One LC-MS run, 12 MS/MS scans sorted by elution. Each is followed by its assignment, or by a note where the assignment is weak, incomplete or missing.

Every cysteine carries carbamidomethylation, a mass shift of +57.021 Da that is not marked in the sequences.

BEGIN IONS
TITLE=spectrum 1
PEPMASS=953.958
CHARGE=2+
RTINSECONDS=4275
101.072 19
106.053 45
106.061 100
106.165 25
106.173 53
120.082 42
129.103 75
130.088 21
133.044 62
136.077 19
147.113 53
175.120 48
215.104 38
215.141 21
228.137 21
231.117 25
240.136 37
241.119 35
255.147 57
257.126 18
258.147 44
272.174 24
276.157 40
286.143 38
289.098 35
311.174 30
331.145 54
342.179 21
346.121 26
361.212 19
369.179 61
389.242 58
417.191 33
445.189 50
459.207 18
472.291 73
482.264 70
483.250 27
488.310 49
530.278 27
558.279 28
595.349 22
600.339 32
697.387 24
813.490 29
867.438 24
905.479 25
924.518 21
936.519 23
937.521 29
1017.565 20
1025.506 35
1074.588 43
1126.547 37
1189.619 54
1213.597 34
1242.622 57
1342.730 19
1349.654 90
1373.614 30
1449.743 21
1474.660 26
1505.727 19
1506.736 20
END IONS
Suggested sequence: IGCAGVCN[+0.9840]GGGGASSIVIEK, 0.99
Elemental formula: C77H131N23O29S2; Bonds covered: 11 of 19; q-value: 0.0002; Measured neutral mass: 1905.901 Da
Peaks accounted for:
| m/z | ion |
|---|---|
| 129.103 | y1-H2O |
| 130.088 | y1-NH3 |
| 133.044 | Imm-C(cam) |
| 147.113 | y1 |
| 228.137 | int(AGV) |
| 258.147 | y2-H2O |
| 276.157 | y2 |
| 289.098 | int(GCA) |
| 331.145 | b3 |
| 346.121 | int(GCAG) |
| 389.242 | y3 |
| 459.207 | b5 |
| 488.310 | y4 |
| 530.278 | a6 |
| 558.279 | b6 |
| 1017.565 | y11 |
| 1074.588 | y12 |
| 1189.619 | y13 |
| 1349.654 | y14 |
| 1505.727 | y16 |
| 1506.736 | y16 iso1 |

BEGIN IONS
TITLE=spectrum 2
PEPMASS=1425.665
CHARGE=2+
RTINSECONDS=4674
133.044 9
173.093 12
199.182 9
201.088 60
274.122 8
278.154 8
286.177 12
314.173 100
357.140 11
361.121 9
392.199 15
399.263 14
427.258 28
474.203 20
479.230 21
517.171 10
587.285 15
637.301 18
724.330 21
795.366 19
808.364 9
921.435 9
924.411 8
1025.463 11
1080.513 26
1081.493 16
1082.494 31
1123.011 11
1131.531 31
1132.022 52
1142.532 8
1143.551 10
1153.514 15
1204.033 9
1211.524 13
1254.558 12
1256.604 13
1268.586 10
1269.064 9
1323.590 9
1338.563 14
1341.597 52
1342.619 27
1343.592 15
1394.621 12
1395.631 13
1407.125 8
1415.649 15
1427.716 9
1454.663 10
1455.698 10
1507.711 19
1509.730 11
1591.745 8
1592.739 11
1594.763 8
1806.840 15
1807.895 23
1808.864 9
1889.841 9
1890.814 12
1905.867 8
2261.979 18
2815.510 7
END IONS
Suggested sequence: AEIICPGSDLSNHISTAGTEASGTSNMK isolated at M+2, 0.99
Elemental formula: C115H190N34O46S2; Bonds covered: 20 of 27; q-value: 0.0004; Measured neutral mass: 2849.315 Da (M+2 peak)
Peaks accounted for:
| m/z | ion |
|---|---|
| 133.044 | Imm-C(cam) |
| 173.093 | a2 |
| 201.088 | b2 |
| 274.122 | int(IC) |
| 278.154 | y2 |
| 286.177 | a3 |
| 314.173 | b3 |
| 357.140 | int(PGSD) |
| 392.199 | y3 |
| 399.263 | a4 |
| 427.258 | b4 |
| 479.230 | y4 |
| 587.285 | b5 |
| 637.301 | y6 |
| 724.330 | y7 |
| 795.366 | y8 |
| 924.411 | y9 |
| 1025.463 | y10 |
| 1082.494 | y11 |
| 1123.011 | y23-NH3++ |
| 1131.531 | y23++ |
| 1132.022 | y23++ iso1 |
| 1143.551 | b11 |
| 1153.514 | y12 |
| 1211.524 | y24++ |
| 1254.558 | y13 |
| 1323.590 | y14-H2O |
| 1341.597 | y14 |
| 1342.619 | b27-H2O++ |
| 1394.621 | b13 |
| 1395.631 | b13 iso1 |
| 1415.649 | precursor-H2O++ |
| 1454.663 | y15 |
| 1507.711 | b14 |
| 1591.745 | y16 |
| 1592.739 | y16 iso1 |
| 1594.763 | b15 |
| 1806.840 | b18-NH3 |
| 1905.867 | y19 |

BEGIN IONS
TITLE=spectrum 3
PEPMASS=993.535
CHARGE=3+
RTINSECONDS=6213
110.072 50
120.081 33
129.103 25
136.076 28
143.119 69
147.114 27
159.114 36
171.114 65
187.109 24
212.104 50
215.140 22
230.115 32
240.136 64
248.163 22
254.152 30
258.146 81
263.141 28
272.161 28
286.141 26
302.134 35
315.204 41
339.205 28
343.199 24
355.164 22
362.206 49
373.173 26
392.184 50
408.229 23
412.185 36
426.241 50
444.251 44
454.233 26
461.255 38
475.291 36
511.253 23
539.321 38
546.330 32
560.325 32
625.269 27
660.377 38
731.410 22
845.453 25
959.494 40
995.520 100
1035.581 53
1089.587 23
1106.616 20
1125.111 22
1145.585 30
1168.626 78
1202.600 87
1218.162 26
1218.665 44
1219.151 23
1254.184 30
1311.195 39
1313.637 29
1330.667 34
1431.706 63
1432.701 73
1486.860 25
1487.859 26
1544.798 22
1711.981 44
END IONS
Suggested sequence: GLSVDAVSAANSGHPGAPLGLAPAAHVVWQK isolated at M+1, 0.90
Elemental formula: C133H209N39O39; Bonds covered: 14 of 30; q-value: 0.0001; Measured neutral mass: 2977.583 Da (M+1 peak)
Peaks accounted for:
| m/z | ion |
|---|---|
| 110.072 | Imm-H |
| 129.103 | y1-H2O |
| 143.119 | a2 |
| 147.114 | y1 |
| 171.114 | b2 |
| 212.104 | int(SAA-H2O) |
| 230.115 | int(SAA) |
| 240.136 | b3-H2O |
| 258.146 | b3 |
| 286.141 | int(VDA) |
| 302.134 | int(SVD) |
| 339.205 | b4-H2O |
| 373.173 | int(SVDA) |
| 454.233 | b5-H2O |
| 461.255 | y3 |
| 560.325 | y4 |
| 1035.581 | y9 |
| 1089.587 | y22++ |
| 1106.616 | y10 |
| 1125.111 | y23++ |
| 1168.626 | y24++ |
| 1218.162 | y25++ |
| 1218.665 | y25++ iso1 |
| 1311.195 | y27++ |
| 1486.860 | y14 |
| 1487.859 | y14 iso1 |
| 1711.981 | y17 |

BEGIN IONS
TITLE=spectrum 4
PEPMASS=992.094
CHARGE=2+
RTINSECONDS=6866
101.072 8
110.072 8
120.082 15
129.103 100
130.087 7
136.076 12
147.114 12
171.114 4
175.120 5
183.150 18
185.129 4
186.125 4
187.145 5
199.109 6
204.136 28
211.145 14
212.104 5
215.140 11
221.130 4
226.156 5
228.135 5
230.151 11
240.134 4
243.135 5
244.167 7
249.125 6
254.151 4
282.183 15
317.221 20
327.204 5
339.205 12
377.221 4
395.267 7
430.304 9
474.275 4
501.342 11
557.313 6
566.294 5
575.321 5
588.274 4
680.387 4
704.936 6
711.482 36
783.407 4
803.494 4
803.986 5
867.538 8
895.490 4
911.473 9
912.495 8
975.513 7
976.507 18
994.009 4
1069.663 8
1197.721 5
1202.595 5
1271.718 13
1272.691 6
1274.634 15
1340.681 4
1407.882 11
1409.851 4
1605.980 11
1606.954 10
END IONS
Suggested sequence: FTKPTPIQSASIPIALLGK isolated at M+1, 0.99
Elemental formula: C93H156N22O25; Bonds covered: 12 of 18; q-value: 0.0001; Measured neutral mass: 1982.173 Da (M+1 peak)
Peaks accounted for:
| m/z | ion |
|---|---|
| 101.072 | Imm-Q |
| 120.082 | Imm-F |
| 129.103 | y1-H2O |
| 130.087 | y1-NH3 |
| 147.114 | y1 |
| 186.125 | y2-H2O |
| 204.136 | y2 |
| 221.130 | a2 |
| 249.125 | b2 |
| 282.183 | int(PIA) |
| 317.221 | y3 |
| 327.204 | int(TKP) |
| 339.205 | int(PIQ) |
| 377.221 | b3 |
| 395.267 | int(IPIA) |
| 430.304 | y4 |
| 474.275 | b4 |
| 501.342 | y5 |
| 557.313 | b5-H2O |
| 575.321 | b5 |
| 711.482 | y7 |
| 803.494 | y16++ |
| 867.538 | y17++ |
| 1069.663 | y11 |
| 1197.721 | y12 |
| 1271.718 | b12 |
| 1407.882 | y14 |
| 1605.980 | y16 |

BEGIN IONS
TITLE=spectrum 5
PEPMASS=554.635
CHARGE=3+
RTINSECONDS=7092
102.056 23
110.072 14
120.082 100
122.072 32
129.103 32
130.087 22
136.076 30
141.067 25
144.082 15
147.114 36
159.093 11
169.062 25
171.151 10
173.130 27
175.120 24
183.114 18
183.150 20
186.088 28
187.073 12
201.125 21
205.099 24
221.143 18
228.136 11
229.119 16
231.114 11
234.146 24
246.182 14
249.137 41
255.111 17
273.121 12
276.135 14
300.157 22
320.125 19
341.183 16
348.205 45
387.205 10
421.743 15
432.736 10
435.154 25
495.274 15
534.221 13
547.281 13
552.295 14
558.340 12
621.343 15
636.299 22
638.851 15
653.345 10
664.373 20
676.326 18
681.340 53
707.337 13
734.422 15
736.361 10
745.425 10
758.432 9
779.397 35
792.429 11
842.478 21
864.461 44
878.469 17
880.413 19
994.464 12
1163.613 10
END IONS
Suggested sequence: ANSIIDALPGNNLLSK, carrying a sodium ion in place of a proton (+21.982 Da) at an undetermined site, 0.90
Measured neutral mass: 1660.883 Da
Peaks accounted for:
| m/z | ion |
|---|---|
| 129.103 | y1-H2O |
| 130.087 | y1-NH3 |
| 147.114 | y1 |
| 169.062 | b2-NH3 |
| 186.088 | b2 |
| 234.146 | y2 |
| 255.111 | b3-H2O |
| 273.121 | b3 |
| 421.743 | y8++ |
| 636.299 | b6 |
| 638.851 | y12++ |
| 707.337 | b7 |
| 745.425 | y7 |
| 842.478 | y8 |
| 1163.613 | y11 |

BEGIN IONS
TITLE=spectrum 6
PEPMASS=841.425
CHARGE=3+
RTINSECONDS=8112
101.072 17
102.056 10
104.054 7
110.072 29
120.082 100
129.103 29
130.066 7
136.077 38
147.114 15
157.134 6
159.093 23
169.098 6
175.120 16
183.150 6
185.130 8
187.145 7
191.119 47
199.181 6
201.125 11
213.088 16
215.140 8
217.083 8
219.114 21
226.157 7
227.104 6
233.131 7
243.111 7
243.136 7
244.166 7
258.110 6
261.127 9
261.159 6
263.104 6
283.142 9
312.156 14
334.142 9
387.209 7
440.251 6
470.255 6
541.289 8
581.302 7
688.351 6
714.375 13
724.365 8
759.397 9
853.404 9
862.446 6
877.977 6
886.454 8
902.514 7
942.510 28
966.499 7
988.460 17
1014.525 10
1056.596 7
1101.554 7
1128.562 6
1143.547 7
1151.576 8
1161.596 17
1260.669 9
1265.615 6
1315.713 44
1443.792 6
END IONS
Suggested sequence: AFDTSDEPDVKPYLPEEILWR isolated at M+2, 0.80
Measured neutral mass: 2521.253 Da (M+2 peak)
Peaks accounted for:
| m/z | ion |
|---|---|
| 102.056 | Imm-E |
| 120.082 | Imm-F |
| 136.077 | Imm-Y |
| 159.093 | Imm-W |
| 175.120 | y1 |
| 191.119 | a2 |
| 213.088 | int(PD) |
| 215.140 | int(EI-CO) |
| 217.083 | int(DT) |
| 219.114 | b2 |
| 226.157 | int(KP) |
| 227.104 | int(EP) |
| 233.131 | int(PY-CO) |
| 243.136 | int(EI) |
| 261.127 | int(PY) |
| 263.104 | int(FD) |
| 312.156 | int(PDV) |
| 334.142 | b3 |
| 440.251 | int(PDVK) |
| 877.977 | y14++ |
| 942.510 | y7 |
| 1151.576 | y19++ |
| 1315.713 | y10 |

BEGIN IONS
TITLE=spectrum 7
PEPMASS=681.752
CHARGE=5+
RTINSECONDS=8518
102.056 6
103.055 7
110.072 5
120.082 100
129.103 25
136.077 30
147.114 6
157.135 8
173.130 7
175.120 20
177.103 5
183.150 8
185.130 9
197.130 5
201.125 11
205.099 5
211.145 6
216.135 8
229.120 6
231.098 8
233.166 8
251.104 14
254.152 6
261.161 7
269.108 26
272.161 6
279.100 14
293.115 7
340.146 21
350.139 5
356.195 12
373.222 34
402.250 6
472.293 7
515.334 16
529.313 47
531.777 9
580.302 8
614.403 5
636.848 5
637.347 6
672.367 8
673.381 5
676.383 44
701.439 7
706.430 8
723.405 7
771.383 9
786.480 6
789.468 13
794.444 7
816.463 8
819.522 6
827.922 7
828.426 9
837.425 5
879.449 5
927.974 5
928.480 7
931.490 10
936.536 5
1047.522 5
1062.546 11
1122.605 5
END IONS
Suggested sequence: MHAPAKPTDIPIATNDTLTEYDAFLFGVPTR isolated at M+2, 0.98
Elemental formula: C154H236N38O47S; Bonds covered: 15 of 30; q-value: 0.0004; Measured neutral mass: 3403.724 Da (M+2 peak)
Peaks accounted for:
| m/z | ion |
|---|---|
| 102.056 | Imm-E |
| 110.072 | Imm-H |
| 120.082 | Imm-F |
| 136.077 | Imm-Y |
| 157.135 | int(IA-CO) |
| 175.120 | y1 |
| 177.103 | int(FG-CO) |
| 183.150 | int(IP-CO) |
| 185.130 | int(IA) |
| 197.130 | int(VP) |
| 201.125 | int(DI-CO) |
| 205.099 | int(FG) |
| 211.145 | int(IP) |
| 229.120 | int(DI) |
| 231.098 | int(TE) |
| 233.166 | int(FL-CO) |
| 251.104 | int(YD-CO) |
| 254.152 | int(GVP) |
| 261.161 | int(FL) |
| 269.108 | b2 |
| 279.100 | int(YD) |
| 293.115 | int(EY) |
| 340.146 | b3 |
| 350.139 | int(YDA) |
| 356.195 | y3-NH3 |
| 373.222 | y3 |
| 472.293 | y4 |
| 529.313 | y5 |
| 531.777 | b10++ |
| 580.302 | b11++ |
| 636.848 | b12++ |
| 637.347 | b12++ iso1 |
| 672.367 | b13++ |
| 676.383 | y6 |
| 789.468 | y7 |
| 828.426 | b16-H2O++ |
| 837.425 | b16++ |
| 936.536 | y8 |
| 1062.546 | b10 |
| 1122.605 | y10 |

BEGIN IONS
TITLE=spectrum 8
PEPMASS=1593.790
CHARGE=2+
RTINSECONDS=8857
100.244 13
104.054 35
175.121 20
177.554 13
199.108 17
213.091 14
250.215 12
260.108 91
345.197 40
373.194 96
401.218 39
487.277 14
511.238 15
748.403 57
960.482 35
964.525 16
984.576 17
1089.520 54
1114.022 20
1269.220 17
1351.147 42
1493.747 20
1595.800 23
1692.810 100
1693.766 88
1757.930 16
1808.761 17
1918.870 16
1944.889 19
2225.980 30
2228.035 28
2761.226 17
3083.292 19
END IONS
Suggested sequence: GAMIIPTLYPALHDPEVYDEPDSFIPER isolated at M+1, 0.90
Elemental formula: C146H217N33O45S; Bonds covered: 8 of 27; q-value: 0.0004; Measured neutral mass: 3185.565 Da (M+1 peak)
Peaks accounted for:
| m/z | ion |
|---|---|
| 104.054 | Imm-M |
| 175.121 | y1 |
| 199.108 | int(PT) |
| 260.108 | b3 |
| 345.197 | a4 |
| 373.194 | b4 |
| 401.218 | y3 |
| 748.403 | y6 |
| 960.482 | y8 |
| 1089.520 | y9 |
| 1944.889 | y16 |

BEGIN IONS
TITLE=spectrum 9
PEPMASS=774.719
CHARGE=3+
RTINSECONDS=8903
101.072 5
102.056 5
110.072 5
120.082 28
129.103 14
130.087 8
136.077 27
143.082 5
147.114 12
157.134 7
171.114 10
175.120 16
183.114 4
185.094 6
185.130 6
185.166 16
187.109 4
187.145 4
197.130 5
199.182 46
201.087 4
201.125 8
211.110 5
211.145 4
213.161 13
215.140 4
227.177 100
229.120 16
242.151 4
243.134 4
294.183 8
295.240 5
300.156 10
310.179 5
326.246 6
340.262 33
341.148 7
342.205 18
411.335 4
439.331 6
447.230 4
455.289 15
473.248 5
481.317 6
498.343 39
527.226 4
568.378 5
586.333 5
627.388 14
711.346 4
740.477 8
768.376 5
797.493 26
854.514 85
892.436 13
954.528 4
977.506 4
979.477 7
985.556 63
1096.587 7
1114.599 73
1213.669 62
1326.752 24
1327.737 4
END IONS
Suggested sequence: AAVPDQWLAYNLSPSFNWNK isolated at M+1, 0.60; else AAVPDQWLAYN[+0.9840]LSPSFNWNK, 0.10
Either deamidation, or the instrument picked a heavier isotope.
Measured neutral mass: 2321.135 Da (M+1 peak)
Peaks accounted for (top candidate):
| m/z | ion |
|---|---|
| 101.072 | Imm-Q |
| 120.082 | Imm-F |
| 129.103 | y1-H2O |
| 130.087 | y1-NH3 |
| 136.077 | Imm-Y |
| 143.082 | b2 |
| 147.114 | y1 |
| 242.151 | b3 |
| 768.376 | b7 |
| 892.436 | y7 |
| 979.477 | y8 |

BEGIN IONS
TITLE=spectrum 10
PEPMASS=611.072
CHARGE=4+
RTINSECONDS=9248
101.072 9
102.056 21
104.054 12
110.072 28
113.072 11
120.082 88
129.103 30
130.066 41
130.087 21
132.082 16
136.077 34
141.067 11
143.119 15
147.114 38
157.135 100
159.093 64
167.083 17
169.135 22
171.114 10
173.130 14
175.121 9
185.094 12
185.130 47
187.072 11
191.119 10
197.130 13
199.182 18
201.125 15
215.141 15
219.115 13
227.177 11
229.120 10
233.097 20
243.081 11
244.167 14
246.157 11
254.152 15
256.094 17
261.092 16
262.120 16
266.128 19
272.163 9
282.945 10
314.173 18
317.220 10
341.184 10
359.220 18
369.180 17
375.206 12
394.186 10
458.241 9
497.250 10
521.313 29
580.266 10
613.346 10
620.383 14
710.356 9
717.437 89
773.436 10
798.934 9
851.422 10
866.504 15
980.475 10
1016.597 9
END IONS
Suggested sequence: AIEMEGLTWGAHQWIPVGFGIK isolated at M+1, 0.90
Elemental formula: C115H170N28O29S; Bonds covered: 8 of 21; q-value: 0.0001; Measured neutral mass: 2440.259 Da (M+1 peak)
Peaks accounted for:
| m/z | ion |
|---|---|
| 101.072 | Imm-Q |
| 102.056 | Imm-E |
| 104.054 | Imm-M |
| 110.072 | Imm-H |
| 120.082 | Imm-F |
| 129.103 | y1-H2O |
| 130.087 | y1-NH3 |
| 143.119 | int(GL-CO) |
| 147.114 | y1 |
| 157.135 | a2 |
| 159.093 | Imm-W |
| 169.135 | int(PV-CO) |
| 171.114 | int(GL) |
| 185.130 | b2 |
| 187.072 | int(EG) |
| 197.130 | int(PV) |
| 215.141 | int(LT) |
| 233.097 | int(EM-CO) |
| 243.081 | int(EM-H2O) |
| 254.152 | int(PVG) |
| 261.092 | int(EM) |
| 262.120 | int(GFG) |
| 266.128 | int(HQ) |
| 272.163 | int(GLT) |
| 314.173 | b3 |
| 317.220 | y3 |
| 359.220 | y7++ |
| 375.206 | int(GFGI) |
| 394.186 | int(GAHQ) |
| 458.241 | int(GLTW) |
| 521.313 | y5 |
| 620.383 | y6 |
| 717.437 | y7 |
| 980.475 | b18-NH3++ |
| 1016.597 | y9 |

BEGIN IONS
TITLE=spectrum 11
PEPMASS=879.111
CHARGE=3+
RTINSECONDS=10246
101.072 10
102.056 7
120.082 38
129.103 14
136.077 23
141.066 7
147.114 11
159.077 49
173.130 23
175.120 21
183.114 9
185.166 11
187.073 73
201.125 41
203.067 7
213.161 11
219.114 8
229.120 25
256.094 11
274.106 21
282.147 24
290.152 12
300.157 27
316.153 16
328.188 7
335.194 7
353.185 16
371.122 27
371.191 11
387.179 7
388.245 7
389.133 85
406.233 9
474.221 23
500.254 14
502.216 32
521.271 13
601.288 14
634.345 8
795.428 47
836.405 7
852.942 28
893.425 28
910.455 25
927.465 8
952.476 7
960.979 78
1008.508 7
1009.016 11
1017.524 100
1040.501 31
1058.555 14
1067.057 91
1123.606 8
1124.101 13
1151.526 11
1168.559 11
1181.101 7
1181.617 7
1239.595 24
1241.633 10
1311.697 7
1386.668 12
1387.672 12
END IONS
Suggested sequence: DASDIVLTDDNFASILNAIEEGRR isolated at M+1, 0.90
Elemental formula: C111H180N32O42; Bonds covered: 11 of 23; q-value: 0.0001; Measured neutral mass: 2634.311 Da (M+1 peak)
Peaks accounted for:
| m/z | ion |
|---|---|
| 102.056 | Imm-E |
| 120.082 | Imm-F |
| 159.077 | a2 |
| 173.130 | int(SI-CO) |
| 175.120 | y1 |
| 183.114 | int(SI-H2O) |
| 185.166 | int(IV-CO) |
| 187.073 | b2 |
| 201.125 | int(SI) |
| 203.067 | int(SD) |
| 213.161 | int(IV) |
| 219.114 | int(FA) |
| 229.120 | int(DI) |
| 256.094 | b3-H2O |
| 274.106 | b3 |
| 316.153 | int(SDI) |
| 328.188 | int(DIV) |
| 371.122 | b4-H2O |
| 388.245 | y3 |
| 389.133 | b4 |
| 474.221 | a5 |
| 502.216 | b5 |
| 601.288 | b6 |
| 795.428 | y14++ |
| 852.942 | y15++ |
| 910.455 | y16++ |
| 927.465 | y8-NH3 |
| 960.979 | y17++ |
| 1008.508 | y18-H2O++ |
| 1009.016 | y18-NH3++ |
| 1017.524 | y18++ |
| 1067.057 | y19++ |
| 1123.606 | y20++ |
| 1124.101 | y20++ iso1 |

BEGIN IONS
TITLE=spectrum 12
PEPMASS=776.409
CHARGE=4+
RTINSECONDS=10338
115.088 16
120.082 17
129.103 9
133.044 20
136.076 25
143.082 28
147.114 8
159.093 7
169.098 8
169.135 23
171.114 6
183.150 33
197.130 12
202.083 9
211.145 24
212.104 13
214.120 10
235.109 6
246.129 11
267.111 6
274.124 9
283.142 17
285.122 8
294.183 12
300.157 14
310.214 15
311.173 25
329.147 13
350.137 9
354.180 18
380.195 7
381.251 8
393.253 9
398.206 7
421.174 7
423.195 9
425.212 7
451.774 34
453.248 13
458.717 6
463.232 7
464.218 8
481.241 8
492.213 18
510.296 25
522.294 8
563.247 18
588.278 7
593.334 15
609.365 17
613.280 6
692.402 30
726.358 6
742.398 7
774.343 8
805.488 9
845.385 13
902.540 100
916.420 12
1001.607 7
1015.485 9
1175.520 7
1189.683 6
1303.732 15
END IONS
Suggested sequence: AAADYAPNAAVCIISNPVNSTVPIVAEVFK isolated at M+1, 0.95
Elemental formula: C139H221N35O43S; Bonds covered: 21 of 29; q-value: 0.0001; Measured neutral mass: 3101.607 Da (M+1 peak)
Peaks accounted for:
| m/z | ion |
|---|---|
| 115.088 | a2 |
| 120.082 | Imm-F |
| 129.103 | y1-H2O |
| 133.044 | Imm-C(cam) |
| 136.076 | Imm-Y |
| 143.082 | b2 |
| 147.114 | y1 |
| 169.098 | int(AP) |
| 171.114 | int(AV) |
| 183.150 | int(PI-CO) |
| 197.130 | y3++ |
| 202.083 | int(SN) |
| 211.145 | int(PI) |
| 212.104 | int(PN) |
| 214.120 | b3 |
| 235.109 | int(YA) |
| 246.129 | int(CI-CO) |
| 274.124 | int(CI) |
| 283.142 | int(APN) |
| 294.183 | y2 |
| 300.157 | int(VAE) |
| 310.214 | int(VPI) |
| 311.173 | int(NPV) |
| 329.147 | b4 |
| 350.137 | int(ADY) |
| 354.180 | int(APNA) |
| 381.251 | int(PIVA) |
| 393.253 | y3 |
| 398.206 | int(SNPV) |
| 421.174 | int(AADY) |
| 451.774 | y8++ |
| 453.248 | int(PNAAV) |
| 464.218 | a5 |
| 492.213 | b5 |
| 510.296 | int(PIVAE) |
| 522.294 | y4 |
| 563.247 | b6 |
| 593.334 | y5 |
| 609.365 | int(PIVAEV) |
| 613.280 | int(PNAAVC) |
| 692.402 | y6 |
| 774.343 | b8 |
| 805.488 | y7 |
| 845.385 | b9 |
| 902.540 | y8 |
| 916.420 | b10 |
| 1001.607 | y9 |
| 1015.485 | b11 |
| 1175.520 | b12 |
| 1189.683 | y11 |
| 1303.732 | y12 |

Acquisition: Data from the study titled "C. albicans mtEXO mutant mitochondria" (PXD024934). The sample is from Candida albicans. The sample: material: isolated mitochondria; extract: FASP trypsin digest. The digestion used trypsin. The spectra come from LTQ Orbitrap Elite, and fragmentation was by HCD.